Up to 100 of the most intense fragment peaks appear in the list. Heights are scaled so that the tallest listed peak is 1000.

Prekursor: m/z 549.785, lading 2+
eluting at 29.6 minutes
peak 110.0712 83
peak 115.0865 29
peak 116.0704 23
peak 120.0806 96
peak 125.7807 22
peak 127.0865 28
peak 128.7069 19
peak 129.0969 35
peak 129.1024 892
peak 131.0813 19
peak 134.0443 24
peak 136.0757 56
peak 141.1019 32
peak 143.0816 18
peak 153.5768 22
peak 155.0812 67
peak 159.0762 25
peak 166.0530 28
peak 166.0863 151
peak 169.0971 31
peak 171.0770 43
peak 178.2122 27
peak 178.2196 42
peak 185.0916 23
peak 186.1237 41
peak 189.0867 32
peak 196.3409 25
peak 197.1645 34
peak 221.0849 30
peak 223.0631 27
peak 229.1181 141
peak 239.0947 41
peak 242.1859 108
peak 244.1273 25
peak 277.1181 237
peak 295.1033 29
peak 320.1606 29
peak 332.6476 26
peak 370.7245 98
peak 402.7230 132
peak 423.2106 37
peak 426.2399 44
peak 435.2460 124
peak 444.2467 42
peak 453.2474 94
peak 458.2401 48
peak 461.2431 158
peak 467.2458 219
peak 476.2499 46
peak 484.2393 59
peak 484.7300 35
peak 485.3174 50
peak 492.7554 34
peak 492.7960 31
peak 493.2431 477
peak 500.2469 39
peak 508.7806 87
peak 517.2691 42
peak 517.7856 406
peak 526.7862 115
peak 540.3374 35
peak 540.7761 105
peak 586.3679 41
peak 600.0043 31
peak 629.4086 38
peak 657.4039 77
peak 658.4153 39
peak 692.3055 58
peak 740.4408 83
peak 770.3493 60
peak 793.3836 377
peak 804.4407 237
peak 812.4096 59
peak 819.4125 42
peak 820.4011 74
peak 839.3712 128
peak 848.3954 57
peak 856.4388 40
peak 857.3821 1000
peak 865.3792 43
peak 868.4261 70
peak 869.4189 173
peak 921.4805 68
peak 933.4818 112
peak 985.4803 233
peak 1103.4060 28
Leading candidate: IKSRTAM[+15.9949]EF [almost certain, 99%]
Elemental formula: C47H79N13O15S
Cleavages seen: 8 of 8
Source protein: SWI/SNF-related matrix-associated actin-dependent regulator of chromatin subfamily A member 1 (SMARCA1, P28370)
Observed mass: 1097.555 Da
Order not shown by the fragments: none
Fragment matches: 120.0806: F immonium; 166.0863: y1; 242.1859: b2; 277.1181: y2-H2O; 402.7230: b7^2+; 458.2401: b8-H2O^2+; 461.2431: y8-CH4SO^2+; 467.2458: b8^2+; 484.2393: y8-H2O^2+; 484.7300: y8-NH3^2+; 485.3174: b4; 493.2431: y8^2+; 517.7856: parent-CH4SO^2+; 540.7761: parent-H2O^2+; 586.3679: b5; 629.4086: a6; 657.4039: b6; 740.4408: b7-CH4SO; 770.3493: y6; 793.3836: y7-CH4SO; 804.4407: b7; 839.3712: y7-H2O; 857.3821: y7; 921.4805: y8-CH4SO; 933.4818: b8; 985.4803: y8

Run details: Species of origin: Homo sapiens. Recorded for this sample: extract: HLA-I bound peptides (immunoprecipitation). Was there a digestion step? No, the peptides were measured without protease treatment. The instrument in this experiment was Orbitrap Fusion Lumos; ions were fragmented by HCD.